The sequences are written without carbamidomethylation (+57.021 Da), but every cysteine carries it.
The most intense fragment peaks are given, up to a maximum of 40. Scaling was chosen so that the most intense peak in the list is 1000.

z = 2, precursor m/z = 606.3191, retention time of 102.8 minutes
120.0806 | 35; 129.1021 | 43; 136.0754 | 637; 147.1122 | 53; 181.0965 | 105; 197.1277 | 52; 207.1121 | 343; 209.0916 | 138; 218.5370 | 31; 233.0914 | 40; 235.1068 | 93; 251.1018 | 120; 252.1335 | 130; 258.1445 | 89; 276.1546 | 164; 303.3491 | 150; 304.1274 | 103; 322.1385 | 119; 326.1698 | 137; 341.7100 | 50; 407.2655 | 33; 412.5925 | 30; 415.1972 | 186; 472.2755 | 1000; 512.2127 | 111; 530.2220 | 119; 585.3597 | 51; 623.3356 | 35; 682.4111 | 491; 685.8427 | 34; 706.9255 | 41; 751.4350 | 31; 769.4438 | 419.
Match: [-17.0265]-QPAYSPLPVEK - 0.99
Elemental formula: C57H86N12O17 | Precursor error: +0.2 ppm | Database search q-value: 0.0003 | From protein: ATP synthase subunit alpha (atpA, B9L7Y5) | Location: 419-429 | Precursor neutral mass: 1210.624 Da
Fragment matches: 129.1021 y1-H2O; 136.0754 immonium Y; 147.1122 y1; 181.0965 a2; 197.1277 internal PV; 207.1121 internal AY-CO; 209.0916 b2; 233.0914 internal YS-H2O; 235.1068 internal AY; 251.1018 internal YS; 252.1335 a3; 258.1445 y2-H2O; 276.1546 y2; 304.1274 internal AYS-H2O; 322.1385 internal AYS; 326.1698 internal PVE; 341.7100 y6 2+; 407.2655 internal PLPV; 472.2755 y4; 512.2127 b5-H2O; 530.2220 b5; 585.3597 y5; 682.4111 y6; 751.4350 y7-H2O; 769.4438 y7

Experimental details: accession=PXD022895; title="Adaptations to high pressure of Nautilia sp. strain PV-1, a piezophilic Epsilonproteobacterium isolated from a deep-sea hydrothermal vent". Sample organism: Nautilia sp. PV-1. Conditions of this sample: strain: PV-1; material: cells; genome: NZ_CP026530. For digestion, trypsin was used. The instrument in this experiment was Q Exactive HF.